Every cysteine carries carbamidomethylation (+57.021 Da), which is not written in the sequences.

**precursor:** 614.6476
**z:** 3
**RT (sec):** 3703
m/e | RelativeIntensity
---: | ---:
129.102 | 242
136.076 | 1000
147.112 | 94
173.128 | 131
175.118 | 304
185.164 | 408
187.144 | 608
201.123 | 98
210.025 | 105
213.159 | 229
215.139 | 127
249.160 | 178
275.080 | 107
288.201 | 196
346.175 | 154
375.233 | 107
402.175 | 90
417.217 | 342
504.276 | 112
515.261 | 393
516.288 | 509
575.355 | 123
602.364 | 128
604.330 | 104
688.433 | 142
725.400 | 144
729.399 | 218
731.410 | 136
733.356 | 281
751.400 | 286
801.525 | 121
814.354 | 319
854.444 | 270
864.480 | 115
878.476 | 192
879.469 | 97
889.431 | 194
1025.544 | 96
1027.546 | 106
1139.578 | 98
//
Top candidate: HTYLPLEVCNVVGGQR (near certain)
Formula: C80H128N24O24S
Theoretical neutral mass: 1840.9254 Da
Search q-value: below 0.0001
Assigned peaks:
175.118 y1
417.217 y4
516.288 y5
729.399 y7
889.431 y8
402.175 b3
515.261 b4
725.400 b6
854.444 b7
733.356 b13-17(2+)
275.080 int CN
136.076 imm. Y
Further peaks fit a co-eluting peptide: VLYPNDNFFEGKELR (3+, m/z 614.31): b2 213.159, y2 288.201, y5 602.364, y7 878.476, y8 1025.544, y9 1139.578

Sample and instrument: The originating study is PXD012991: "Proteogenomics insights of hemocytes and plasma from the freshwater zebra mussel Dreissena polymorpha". The sample material stems from Dreissena polymorpha. Enzyme: trypsin. Note that the instrument was Q Exactive.